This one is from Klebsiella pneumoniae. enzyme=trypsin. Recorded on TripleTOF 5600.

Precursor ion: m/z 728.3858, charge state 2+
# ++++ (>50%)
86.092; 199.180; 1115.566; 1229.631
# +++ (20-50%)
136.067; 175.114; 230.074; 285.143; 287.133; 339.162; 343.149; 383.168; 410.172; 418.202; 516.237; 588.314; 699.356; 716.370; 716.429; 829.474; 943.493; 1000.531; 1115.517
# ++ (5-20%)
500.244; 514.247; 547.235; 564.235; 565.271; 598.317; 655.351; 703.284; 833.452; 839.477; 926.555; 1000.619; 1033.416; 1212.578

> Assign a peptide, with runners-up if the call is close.
LLNDGNLQAVNER - 0.99

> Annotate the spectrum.
- 199.180: a2
- 287.133: y2-NH3
- 418.202: y3
- 500.244: y4-NH3
- 588.314: y5
- 699.356: y6-NH3
- 716.370: y6
- 943.493: y8
- 1000.531: y9
- 1115.566: y10
- 1212.578: y11-NH3